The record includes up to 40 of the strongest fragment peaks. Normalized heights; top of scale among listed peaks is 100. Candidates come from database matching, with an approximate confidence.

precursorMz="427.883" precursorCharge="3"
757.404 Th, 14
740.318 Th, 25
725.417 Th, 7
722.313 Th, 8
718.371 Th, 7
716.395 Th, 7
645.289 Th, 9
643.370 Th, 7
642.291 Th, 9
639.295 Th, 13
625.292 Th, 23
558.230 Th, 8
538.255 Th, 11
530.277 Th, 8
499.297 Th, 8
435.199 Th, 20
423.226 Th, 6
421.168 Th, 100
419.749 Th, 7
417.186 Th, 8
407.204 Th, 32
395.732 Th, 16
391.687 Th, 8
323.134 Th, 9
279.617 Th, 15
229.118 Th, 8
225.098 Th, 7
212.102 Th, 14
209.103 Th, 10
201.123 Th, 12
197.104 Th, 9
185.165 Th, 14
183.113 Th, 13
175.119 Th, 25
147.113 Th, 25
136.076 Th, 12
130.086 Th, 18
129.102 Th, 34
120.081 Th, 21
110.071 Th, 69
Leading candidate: KIDASQTDFEK
Certainty: 90%
Modifications: none
Cleavages seen: 4 of 10
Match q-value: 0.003
Protein: Protein transport protein Sec31A (Sec31a, Q9Z2Q1)
Protein's organism: Rattus norvegicus
Annotation:
129.102 y1-H2O
147.113 y1
120.081 imm. F
130.086 y1-NH3
639.295 y5
538.255 y4
423.226 y3

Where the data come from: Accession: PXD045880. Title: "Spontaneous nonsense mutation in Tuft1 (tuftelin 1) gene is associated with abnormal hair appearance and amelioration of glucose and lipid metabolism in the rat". This one is from Rattus norvegicus. Cleaved with trypsin. Recorded with HCD fragmentation (instrument: Orbitrap Exploris 480).